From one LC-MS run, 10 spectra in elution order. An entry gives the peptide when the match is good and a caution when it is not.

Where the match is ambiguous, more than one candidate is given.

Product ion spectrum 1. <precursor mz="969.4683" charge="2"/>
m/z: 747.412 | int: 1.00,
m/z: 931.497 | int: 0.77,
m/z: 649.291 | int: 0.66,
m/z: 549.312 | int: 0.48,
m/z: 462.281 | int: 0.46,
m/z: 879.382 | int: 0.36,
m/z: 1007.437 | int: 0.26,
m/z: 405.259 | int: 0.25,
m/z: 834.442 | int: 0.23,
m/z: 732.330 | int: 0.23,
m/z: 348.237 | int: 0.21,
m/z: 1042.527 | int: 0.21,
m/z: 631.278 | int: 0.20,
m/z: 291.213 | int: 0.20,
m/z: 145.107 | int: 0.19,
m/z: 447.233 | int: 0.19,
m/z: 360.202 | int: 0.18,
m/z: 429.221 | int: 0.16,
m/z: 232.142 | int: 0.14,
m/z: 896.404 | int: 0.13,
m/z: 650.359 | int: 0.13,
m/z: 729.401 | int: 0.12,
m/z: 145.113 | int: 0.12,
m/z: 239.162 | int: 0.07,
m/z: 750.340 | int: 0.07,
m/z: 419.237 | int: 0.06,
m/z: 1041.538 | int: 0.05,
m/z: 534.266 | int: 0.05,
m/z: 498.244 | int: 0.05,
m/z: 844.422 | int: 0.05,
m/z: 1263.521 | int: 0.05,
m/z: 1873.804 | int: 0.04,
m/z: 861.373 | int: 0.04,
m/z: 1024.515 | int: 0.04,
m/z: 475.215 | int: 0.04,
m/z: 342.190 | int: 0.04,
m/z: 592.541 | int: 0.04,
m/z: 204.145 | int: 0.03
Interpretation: (+144.10)-SQSSDTEQPSPTSGGGK(+144.10)
Certainty: 99%
Modifications: an iTRAQ 4-plex tag on the N-terminus and an iTRAQ 4-plex tag on K17
Precursor error: +0.1 ppm
Protein: Eukaryotic translation initiation factor 4B (Eif4b, Q8BGD9)
Position in protein: 495-511
Assigned peaks:
291.213	y1+
348.237	y2+
405.259	y3+
462.281	y4+
549.312	y5+
650.359	y6+
747.412	y7+
834.442	y8+
931.497	y9+
232.142	b1+
360.202	b2+
447.233	b3+
534.266	b4+
649.291	b5+
750.340	b6+
879.382	b7+
1007.437	b8+
729.401	y7-H2O+
1041.538	y10-H2O+
1042.527	y10-NH3+
342.190	b2-H2O+
429.221	b3-H2O+
631.278	b5-H2O+
732.330	b6-H2O+
861.373	b7-H2O+
204.145	a1+
419.237	a3+

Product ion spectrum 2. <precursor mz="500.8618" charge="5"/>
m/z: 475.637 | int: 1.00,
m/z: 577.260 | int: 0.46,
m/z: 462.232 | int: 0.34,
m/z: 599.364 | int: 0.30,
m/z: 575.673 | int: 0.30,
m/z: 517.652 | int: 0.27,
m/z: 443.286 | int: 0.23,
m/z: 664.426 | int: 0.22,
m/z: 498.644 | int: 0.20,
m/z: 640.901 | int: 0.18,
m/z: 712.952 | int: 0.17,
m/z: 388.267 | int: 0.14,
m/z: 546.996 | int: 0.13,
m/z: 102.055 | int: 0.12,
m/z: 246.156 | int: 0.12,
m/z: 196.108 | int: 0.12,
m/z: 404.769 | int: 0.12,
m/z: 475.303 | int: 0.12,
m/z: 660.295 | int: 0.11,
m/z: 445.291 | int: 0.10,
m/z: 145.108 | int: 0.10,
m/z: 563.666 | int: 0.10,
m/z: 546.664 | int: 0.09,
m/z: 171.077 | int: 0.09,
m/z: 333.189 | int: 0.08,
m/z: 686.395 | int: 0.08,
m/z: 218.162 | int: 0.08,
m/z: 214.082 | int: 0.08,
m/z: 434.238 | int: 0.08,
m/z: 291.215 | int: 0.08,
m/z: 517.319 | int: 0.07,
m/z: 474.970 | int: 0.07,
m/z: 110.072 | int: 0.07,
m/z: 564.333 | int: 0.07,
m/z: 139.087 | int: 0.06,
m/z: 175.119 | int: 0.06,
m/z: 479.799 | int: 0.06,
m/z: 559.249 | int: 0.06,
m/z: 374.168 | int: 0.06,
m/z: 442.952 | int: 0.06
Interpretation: (+144.10)-TSEDTS(+79.97)SGSPPK(+144.10)K(+144.10)SPGGPK(+144.10)
Certainty: 40%
Other candidates: (+144.10)-TSEDTSSGS(+79.97)PPK(+144.10)K(+144.10)SPGGPK(+144.10) [35%]; (+144.10)-TSEDT(+79.97)SSGSPPK(+144.10)K(+144.10)SPGGPK(+144.10) [15%]; (+144.10)-TSEDTSS(+79.97)GSPPK(+144.10)K(+144.10)SPGGPK(+144.10) [10%]
The doubt is over which residue is modified.
Protein: Apoptosis inhibitor 5 (Api5, O35841)
Position in protein: 456-474
Assigned peaks for the leading candidate:
291.215	y1+
388.267	y2+
445.291	y3+
599.364	y5+
686.395	y6+
479.799	y7++
664.426	y9++
443.286	y9+++
712.952	y10++
475.637	y10+++
246.156	b1+
333.189	b2+
462.232	b3+
577.260	b4+
559.249	b4-H2O+
660.295	b5-H2O+
218.162	a1+
434.238	a3+
102.055	imm E
145.108	cleaved tag

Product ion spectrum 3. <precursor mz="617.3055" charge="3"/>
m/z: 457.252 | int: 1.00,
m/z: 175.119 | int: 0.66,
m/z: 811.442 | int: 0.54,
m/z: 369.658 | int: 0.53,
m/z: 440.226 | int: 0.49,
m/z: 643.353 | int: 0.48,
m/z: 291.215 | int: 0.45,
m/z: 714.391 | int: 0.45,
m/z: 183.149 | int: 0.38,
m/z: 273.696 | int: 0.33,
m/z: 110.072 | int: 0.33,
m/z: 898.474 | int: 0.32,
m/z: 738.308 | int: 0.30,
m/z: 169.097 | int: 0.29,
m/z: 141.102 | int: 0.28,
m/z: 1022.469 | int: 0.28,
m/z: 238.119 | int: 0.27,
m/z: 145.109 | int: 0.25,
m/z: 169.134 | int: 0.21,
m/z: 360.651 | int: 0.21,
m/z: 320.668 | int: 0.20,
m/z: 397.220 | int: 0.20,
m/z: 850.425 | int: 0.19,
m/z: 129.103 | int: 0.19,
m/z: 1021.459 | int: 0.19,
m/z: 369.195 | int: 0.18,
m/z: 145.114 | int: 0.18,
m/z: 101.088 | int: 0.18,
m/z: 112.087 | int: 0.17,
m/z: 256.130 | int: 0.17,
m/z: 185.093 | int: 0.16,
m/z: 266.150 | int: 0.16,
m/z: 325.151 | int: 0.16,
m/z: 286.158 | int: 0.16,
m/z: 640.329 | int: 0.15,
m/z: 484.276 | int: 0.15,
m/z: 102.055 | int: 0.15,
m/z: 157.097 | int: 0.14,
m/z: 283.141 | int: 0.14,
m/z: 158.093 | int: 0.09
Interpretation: (+144.10)-RNS(+79.97)SSPVSPASVPGQR
Certainty: 50%
Other candidates: (+144.10)-RNSS(+79.97)SPVSPASVPGQR [30%]; (+144.10)-RNSSS(+79.97)PVSPASVPGQR [15%]
The doubt is over which residue is modified.
Protein: Probable E3 ubiquitin-protein ligase IRF2BPL (Irf2bpl, Q8K3X4)
Position in protein: 634-649
Assigned peaks for the leading candidate:
175.119	y1+
457.252	y4+
643.353	y6+
714.391	y7+
811.442	y8+
898.474	y9+
158.093	y1-NH3+
440.226	y4-NH3+
397.220	y8-H2O++
484.276	b3-H3PO4+
286.158	b4-H3PO4++
738.308	b5-H2O+
369.658	b5-H2O++
1021.459	b8-H2O+
141.102	int(PA-CO)
157.097	int(SP-CO)
169.097	int(PA)
185.093	int(SP)
238.119	int(SPA-H2O)
256.130	int(SPA)
283.141	int(PGQ)
112.087	imm R-NH3
145.109	cleaved tag

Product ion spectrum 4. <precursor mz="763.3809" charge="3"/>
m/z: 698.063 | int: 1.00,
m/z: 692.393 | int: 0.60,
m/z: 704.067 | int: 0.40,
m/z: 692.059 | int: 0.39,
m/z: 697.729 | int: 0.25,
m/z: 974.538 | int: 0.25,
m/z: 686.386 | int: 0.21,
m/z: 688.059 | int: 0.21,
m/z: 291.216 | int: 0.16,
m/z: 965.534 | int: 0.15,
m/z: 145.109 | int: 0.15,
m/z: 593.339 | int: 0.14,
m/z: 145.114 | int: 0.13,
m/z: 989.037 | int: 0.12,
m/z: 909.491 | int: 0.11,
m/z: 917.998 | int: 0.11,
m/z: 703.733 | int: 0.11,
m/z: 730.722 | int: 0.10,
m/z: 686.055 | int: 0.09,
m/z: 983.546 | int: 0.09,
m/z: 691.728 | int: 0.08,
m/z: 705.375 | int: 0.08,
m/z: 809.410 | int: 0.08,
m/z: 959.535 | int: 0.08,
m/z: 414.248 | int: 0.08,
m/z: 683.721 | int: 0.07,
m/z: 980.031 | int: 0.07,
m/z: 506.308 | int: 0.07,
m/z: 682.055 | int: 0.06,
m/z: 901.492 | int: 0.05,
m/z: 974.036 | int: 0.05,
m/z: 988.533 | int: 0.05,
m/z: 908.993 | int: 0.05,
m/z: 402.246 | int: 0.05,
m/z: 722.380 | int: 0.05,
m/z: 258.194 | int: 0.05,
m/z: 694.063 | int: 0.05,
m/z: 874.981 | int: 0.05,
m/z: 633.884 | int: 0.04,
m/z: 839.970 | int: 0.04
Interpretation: (+144.10)-LSS(+79.97)LRASTS(+79.97)K(+144.10)SESSQK(+144.10)
Certainty: 25%
Other candidates: (+144.10)-LSS(+79.97)LRAS(+79.97)TSK(+144.10)SESSQK(+144.10) [20%]; (+144.10)-LSS(+79.97)LRAST(+79.97)SK(+144.10)SESSQK(+144.10) [15%]; (+144.10)-LS(+79.97)SLRASTS(+79.97)K(+144.10)SESSQK(+144.10) [5%]
The doubt is over which residue is modified.
Assigned peaks for the leading candidate:
291.216	y1+
506.308	y3+
593.339	y4+
722.380	y5+
809.410	y6+
258.194	b1+
402.246	y2-NH3+
705.375	y11-H3PO4++
839.970	y13-H3PO4++
414.248	b3-H3PO4+
730.722	p-H3PO4+++
145.109	cleaved tag

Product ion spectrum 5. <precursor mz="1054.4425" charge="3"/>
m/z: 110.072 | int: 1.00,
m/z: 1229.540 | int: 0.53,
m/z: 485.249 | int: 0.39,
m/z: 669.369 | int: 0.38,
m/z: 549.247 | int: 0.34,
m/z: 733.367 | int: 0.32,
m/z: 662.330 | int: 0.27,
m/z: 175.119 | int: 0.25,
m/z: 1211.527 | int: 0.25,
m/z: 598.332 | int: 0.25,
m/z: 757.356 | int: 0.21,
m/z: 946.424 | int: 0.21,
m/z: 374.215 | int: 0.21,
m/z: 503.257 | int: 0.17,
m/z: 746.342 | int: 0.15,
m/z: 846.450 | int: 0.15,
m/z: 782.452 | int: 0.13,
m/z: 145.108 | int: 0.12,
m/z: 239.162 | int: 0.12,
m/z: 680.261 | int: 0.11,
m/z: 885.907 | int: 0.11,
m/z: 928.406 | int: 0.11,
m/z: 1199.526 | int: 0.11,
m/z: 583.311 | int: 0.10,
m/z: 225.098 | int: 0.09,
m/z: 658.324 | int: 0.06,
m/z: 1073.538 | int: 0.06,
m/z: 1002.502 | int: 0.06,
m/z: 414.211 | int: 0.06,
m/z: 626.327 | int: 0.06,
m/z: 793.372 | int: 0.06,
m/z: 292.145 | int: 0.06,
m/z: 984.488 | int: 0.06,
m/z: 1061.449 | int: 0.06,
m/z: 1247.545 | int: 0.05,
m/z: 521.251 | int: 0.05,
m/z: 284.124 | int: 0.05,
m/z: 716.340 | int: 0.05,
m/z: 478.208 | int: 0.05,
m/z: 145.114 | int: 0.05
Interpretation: (+144.10)-M(+15.99)EGAIAISSAHSM(+15.99)DAADPADAESSS(+79.97)EGAAR
Certainty: 45%
Other candidates: (+144.10)-M(+15.99)EGAIAISSAHSM(+15.99)DAADPADAES(+79.97)SSEGAAR [25%]; (+144.10)-M(+15.99)EGAIAISSAHSM(+15.99)DAADPADAESS(+79.97)SEGAAR [20%]
The doubt is over which residue is modified.
Protein: Plasma membrane ascorbate-dependent reductase CYBRD1 (Cybrd1, Q925G2)
Position in protein: 246-275
Assigned peaks for the leading candidate:
175.119	y1+
374.215	y4+
503.257	y5+
292.145	b1+
478.208	b3+
549.247	b4+
662.330	b5+
733.367	b6+
846.450	b7+
658.324	b12++
485.249	y5-H2O+
746.342	y8-H3PO4+
946.424	y10-H3PO4+
1061.449	y11-H3PO4+
1229.540	y13-H3PO4+
414.211	b3-CH4SO+
598.332	b5-CH4SO+
669.369	b6-CH4SO+
782.452	b7-CH4SO+
1002.502	b9-H2O+
1073.538	b10-H2O+
521.251	a4+
225.098	int(HS)
284.124	int(ADP)
110.072	imm H
145.108	cleaved tag

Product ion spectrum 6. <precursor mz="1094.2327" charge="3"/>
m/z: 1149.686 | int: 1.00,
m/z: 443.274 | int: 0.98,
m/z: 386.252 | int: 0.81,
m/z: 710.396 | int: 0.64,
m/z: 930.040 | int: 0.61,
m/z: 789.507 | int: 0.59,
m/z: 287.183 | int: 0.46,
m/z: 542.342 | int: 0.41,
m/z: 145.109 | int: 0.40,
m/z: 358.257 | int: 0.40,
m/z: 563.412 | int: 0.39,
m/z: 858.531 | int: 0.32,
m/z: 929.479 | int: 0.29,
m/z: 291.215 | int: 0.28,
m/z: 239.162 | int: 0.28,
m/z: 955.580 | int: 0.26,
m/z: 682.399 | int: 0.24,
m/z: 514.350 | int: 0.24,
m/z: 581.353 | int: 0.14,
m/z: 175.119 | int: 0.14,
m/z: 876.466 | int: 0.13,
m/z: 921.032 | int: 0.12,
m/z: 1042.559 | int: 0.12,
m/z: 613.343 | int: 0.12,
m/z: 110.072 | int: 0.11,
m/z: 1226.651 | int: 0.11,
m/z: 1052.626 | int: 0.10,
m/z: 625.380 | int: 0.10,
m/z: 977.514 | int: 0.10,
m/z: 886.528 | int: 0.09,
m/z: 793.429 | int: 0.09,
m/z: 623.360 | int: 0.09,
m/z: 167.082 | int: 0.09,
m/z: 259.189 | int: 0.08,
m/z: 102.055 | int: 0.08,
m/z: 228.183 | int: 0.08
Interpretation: (+144.10)-AAVGVTGNDITT(+79.97)PPNK(+144.10)EPPPS(+79.97)PEK(+144.10)K(+144.10)
Certainty: 85%
Other candidates: (+144.10)-AAVGVTGNDIT(+79.97)TPPNK(+144.10)EPPPS(+79.97)PEK(+144.10)K(+144.10) [15%]
The doubt is over which residue is modified.
Modifications: an iTRAQ 4-plex tag on the N-terminus, phosphorylation on T12, an iTRAQ 4-plex tag on K16, phosphorylation on S21, an iTRAQ 4-plex tag on K24 and an iTRAQ 4-plex tag on K25
Precursor error: +3.7 ppm
Protein: Microtubule-associated protein 4 (Map4, P27546)
Position in protein: 647-671
Assigned peaks for the leading candidate:
291.215	y1+
563.412	y2+
789.507	y4+
287.183	b2+
386.252	b3+
443.274	b4+
542.342	b5+
929.479	b9+
1042.559	b10+
858.531	y5-H3PO4+
955.580	y6-H3PO4+
1052.626	y7-H3PO4+
1149.686	y8-H3PO4+
930.040	y13-H3PO4++
625.380	b6-H2O+
682.399	b7-H2O+
1226.651	b12-H3PO4+
259.189	a2+
358.257	a3+
514.350	a5+
581.353	int(PPNK(+144.10))
613.343	int(PNK(+144.10)E)
710.396	int(PPNK(+144.10)E)
102.055	imm E
145.109	cleaved tag

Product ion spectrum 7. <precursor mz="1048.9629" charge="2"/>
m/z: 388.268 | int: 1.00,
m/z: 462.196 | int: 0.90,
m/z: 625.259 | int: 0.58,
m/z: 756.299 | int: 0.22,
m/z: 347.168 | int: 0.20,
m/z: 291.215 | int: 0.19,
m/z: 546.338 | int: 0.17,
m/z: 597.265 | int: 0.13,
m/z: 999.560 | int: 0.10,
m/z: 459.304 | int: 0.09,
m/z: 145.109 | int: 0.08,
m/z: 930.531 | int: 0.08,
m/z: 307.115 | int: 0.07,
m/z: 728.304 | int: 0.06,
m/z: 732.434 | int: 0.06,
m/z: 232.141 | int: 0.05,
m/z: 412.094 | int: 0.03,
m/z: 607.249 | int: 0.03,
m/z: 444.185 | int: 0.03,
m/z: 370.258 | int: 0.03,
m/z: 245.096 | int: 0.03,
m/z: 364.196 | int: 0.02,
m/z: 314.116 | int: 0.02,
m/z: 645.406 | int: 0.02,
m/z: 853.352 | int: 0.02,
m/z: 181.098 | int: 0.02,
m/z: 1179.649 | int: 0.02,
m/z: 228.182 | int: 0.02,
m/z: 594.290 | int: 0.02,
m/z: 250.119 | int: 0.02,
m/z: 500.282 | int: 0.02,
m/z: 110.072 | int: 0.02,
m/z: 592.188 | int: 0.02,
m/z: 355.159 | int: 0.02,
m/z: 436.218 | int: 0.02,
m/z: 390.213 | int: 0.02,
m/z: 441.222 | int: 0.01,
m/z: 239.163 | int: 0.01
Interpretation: (+144.10)-SDDYMPM(+15.99)S(+79.97)PTSVSAPK(+144.10)
Certainty: 99%
Modifications: an iTRAQ 4-plex tag on the N-terminus, oxidation on M7, phosphorylation on S8 and an iTRAQ 4-plex tag on K16
Precursor error: +1.2 ppm
Protein: Insulin receptor substrate 2 (Irs2, P81122)
Position in protein: 668-683
Assigned peaks:
291.215	y1+
388.268	y2+
459.304	y3+
546.338	y4+
645.406	y5+
732.434	y6+
930.531	y8+
232.141	b1+
347.168	b2+
462.196	b3+
625.259	b4+
756.299	b5+
853.352	b6+
370.258	y2-H2O+
999.560	y9-H3PO4+
500.282	y9-H3PO4++
444.185	b3-H2O+
607.249	b4-H2O+
597.265	a4+
728.304	a5+
245.096	int(PM(+15.99))
412.094	int(PM(+15.99)S(+79.97))
145.109	cleaved tag

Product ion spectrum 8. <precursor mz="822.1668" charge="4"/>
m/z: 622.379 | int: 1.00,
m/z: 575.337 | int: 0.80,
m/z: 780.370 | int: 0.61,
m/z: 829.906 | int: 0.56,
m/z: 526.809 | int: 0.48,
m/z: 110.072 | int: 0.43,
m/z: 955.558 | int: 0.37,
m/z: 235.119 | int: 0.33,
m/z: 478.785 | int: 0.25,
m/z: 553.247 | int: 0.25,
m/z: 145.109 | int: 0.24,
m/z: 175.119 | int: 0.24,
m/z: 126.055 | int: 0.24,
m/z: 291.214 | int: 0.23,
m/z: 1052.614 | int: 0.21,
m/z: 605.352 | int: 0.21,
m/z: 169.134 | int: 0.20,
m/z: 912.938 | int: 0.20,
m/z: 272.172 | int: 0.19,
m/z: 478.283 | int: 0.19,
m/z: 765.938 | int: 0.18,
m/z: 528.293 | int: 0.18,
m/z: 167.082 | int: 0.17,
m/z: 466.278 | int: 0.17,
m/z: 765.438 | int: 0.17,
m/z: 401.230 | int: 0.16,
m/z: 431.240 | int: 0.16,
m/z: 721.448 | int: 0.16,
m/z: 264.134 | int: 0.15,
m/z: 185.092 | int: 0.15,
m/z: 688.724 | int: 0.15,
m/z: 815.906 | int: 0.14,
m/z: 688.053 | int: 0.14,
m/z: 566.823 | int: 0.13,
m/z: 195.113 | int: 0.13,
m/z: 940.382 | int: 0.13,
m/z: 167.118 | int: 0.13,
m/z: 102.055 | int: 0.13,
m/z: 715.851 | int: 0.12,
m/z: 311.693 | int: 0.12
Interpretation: (+144.10)-S(+79.97)HSDNGTDAFK(+144.10)EVPSPVPPPHVPPRPR
Certainty: 55%
Other candidates: (+144.10)-SHS(+79.97)DNGTDAFK(+144.10)EVPSPVPPPHVPPRPR [25%]; (+144.10)-SHSDNGT(+79.97)DAFK(+144.10)EVPSPVPPPHVPPRPR [5%]
The doubt is over which residue is modified.
Protein: Sorbin and SH3 domain-containing protein 2 (Sorbs2, Q3UTJ2)
Position in protein: 237-263
Assigned peaks for the leading candidate:
175.119	y1+
272.172	y2+
622.379	y5+
311.693	y5++
721.448	y6+
955.558	y8+
478.283	y8++
1052.614	y9+
526.809	y9++
575.337	y10++
765.438	y14++
553.247	b12+++
605.352	y5-NH3+
566.823	y10-NH3++
940.382	b8-H3PO4+
715.851	b11-H3PO4++
780.370	b12-H3PO4++
829.906	b13-H3PO4++
167.082	int(PS-H2O)
167.118	int(PP-CO)
185.092	int(PS)
195.113	int(PP)
235.119	int(PH)
431.240	int(PPHV)
528.293	int(PPPHV)
102.055	imm E
110.072	imm H
145.109	cleaved tag
765.938	y14++ iso1

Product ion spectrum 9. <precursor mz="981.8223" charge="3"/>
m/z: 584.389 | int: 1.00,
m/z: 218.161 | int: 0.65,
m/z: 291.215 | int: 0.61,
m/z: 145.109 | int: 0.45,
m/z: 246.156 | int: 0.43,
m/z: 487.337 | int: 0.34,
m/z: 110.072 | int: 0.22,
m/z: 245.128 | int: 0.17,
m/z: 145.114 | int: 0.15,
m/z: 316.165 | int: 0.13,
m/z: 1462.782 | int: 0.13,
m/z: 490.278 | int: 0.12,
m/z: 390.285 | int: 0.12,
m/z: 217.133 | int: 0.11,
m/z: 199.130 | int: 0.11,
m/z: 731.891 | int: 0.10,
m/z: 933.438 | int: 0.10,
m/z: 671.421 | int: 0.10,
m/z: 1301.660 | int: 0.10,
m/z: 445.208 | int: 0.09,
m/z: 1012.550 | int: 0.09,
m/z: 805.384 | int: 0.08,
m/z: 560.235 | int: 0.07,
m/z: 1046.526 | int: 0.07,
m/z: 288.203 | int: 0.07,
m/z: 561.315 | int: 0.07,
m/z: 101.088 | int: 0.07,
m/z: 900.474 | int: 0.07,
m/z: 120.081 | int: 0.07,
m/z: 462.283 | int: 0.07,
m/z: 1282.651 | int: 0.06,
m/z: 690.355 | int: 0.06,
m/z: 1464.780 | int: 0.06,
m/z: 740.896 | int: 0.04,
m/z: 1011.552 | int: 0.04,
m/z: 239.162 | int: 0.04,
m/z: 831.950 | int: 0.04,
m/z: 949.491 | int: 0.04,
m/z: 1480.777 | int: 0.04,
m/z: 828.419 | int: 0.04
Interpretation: (+144.10)-TPFAEDQLHTVPERS(+79.97)PENSPPVK(+144.10)
Certainty: 80%
Other candidates: (+144.10)-TPFAEDQLHT(+79.97)VPERSPENSPPVK(+144.10) [15%]
The doubt is over which residue is modified.
Protein: Protein Shroom3 (Shroom3, Q9QXN0)
Position in protein: 425-447
Assigned peaks for the leading candidate:
291.215	y1+
390.285	y2+
487.337	y3+
584.389	y4+
671.421	y5+
1011.552	y8+
246.156	b1+
490.278	b3+
561.315	b4+
690.355	b5+
805.384	b6+
933.438	b7+
1046.526	b8+
1462.782	y12-H3PO4+
731.891	y12-H3PO4++
831.950	y14-H3PO4++
900.474	y15-H3PO4++
218.161	a1+
462.283	a3+
217.133	int(PF-CO)
245.128	int(PF)
316.165	int(PFA)
445.208	int(PFAE)
560.235	int(PFAED)
110.072	imm H
120.081	imm F
145.109	cleaved tag

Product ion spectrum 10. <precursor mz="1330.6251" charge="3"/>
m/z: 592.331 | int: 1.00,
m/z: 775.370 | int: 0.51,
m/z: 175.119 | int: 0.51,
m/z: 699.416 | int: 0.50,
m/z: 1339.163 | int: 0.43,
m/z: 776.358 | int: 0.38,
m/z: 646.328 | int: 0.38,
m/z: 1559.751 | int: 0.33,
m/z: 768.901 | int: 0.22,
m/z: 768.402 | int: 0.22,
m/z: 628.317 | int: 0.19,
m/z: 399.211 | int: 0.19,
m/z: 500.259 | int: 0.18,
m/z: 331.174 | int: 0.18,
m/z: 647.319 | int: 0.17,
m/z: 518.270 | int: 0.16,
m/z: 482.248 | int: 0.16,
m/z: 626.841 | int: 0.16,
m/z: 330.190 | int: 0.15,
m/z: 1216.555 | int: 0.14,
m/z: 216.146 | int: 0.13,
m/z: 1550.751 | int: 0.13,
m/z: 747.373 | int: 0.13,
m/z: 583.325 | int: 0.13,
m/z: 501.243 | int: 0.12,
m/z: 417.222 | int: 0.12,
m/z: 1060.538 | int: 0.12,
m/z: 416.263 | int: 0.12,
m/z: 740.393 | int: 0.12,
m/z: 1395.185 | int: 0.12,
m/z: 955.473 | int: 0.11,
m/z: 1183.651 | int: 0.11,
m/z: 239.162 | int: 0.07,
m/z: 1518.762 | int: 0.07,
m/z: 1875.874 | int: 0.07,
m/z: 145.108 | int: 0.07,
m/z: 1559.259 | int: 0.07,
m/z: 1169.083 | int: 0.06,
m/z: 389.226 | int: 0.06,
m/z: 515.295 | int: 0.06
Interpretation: (+144.10)-ANSTQEPSQQPASSGASPLSASEGPES(+79.97)PGSSRPSVAGLR
Certainty: 90%
Modifications: an iTRAQ 4-plex tag on the N-terminus and phosphorylation on S27
Precursor error: +0.3 ppm
Protein: PDZ and LIM domain protein 5 (Pdlim5, Q8CI51)
Position in protein: 306-344
Assigned peaks:
175.119	y1+
416.263	y4+
699.416	y7+
515.295	y10++
1183.651	y12+
592.331	y12++
216.146	b1+
330.190	b2+
417.222	b3+
518.270	b4+
646.328	b5+
775.370	b6+
583.325	y12-H2O++
626.841	y13-H3PO4++
768.402	y16-H3PO4++
955.473	y20-H3PO4++
1060.538	y22-H3PO4++
1339.163	y29-H3PO4++
1559.259	y33-H3PO4++
399.211	b3-H2O+
500.259	b4-H2O+
501.243	b4-NH3+
628.317	b5-H2O+
389.226	a3+
747.373	a6+
331.174	int(SSR)
145.108	cleaved tag
768.901	y16-H3PO4++ iso1

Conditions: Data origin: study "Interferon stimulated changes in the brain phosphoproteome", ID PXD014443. Sample source (organism): Mus musculus. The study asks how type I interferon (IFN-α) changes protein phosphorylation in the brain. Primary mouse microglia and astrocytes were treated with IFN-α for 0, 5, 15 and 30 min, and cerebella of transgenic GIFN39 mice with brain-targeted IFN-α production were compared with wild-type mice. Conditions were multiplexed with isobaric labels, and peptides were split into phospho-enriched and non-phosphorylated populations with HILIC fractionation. Recorded for this sample: material: primary astrocytes; extract: singly phosphorylated peptides; fraction: 2. Digested with trypsin. Mass spectrometer used: Q Exactive.